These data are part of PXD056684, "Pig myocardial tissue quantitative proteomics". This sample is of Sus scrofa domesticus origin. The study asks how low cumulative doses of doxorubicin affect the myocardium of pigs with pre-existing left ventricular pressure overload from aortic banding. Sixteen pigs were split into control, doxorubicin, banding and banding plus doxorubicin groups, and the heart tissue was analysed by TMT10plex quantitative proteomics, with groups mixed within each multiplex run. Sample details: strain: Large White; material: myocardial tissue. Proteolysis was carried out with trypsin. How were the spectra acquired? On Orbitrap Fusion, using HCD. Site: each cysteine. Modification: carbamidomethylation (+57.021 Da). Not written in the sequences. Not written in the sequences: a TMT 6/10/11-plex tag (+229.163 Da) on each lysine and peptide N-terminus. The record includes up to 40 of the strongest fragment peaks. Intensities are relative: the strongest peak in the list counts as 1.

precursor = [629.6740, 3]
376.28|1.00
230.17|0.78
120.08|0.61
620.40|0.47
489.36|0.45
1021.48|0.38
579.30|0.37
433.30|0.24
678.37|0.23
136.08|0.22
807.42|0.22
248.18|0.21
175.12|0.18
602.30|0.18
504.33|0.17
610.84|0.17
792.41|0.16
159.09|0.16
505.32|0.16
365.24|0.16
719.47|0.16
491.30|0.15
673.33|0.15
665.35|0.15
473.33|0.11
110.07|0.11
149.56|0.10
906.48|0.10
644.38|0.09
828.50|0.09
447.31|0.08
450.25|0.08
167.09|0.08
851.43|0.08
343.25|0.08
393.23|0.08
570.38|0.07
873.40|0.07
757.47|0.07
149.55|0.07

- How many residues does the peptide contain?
  12 residues long.

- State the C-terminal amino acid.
  K, lysine.

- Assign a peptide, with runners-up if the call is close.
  {"YGEVNNDFVMLK": "confident"}

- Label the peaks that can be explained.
  120.08 immonium F
136.08 immonium Y
230.17 intact tag
365.24 a1
376.28 y1
393.23 b1
450.25 b2
489.36 y2
579.30 b3
620.40 y3
678.37 b4
719.47 y4
792.41 b5
1021.48 b7

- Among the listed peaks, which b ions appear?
  b1, b2, b3, b4, b5 and b7.

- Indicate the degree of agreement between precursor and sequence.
  With a calculated m/z of 629.6744, the error comes to -0.6 ppm.

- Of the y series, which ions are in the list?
  y1, y2, y3 and y4.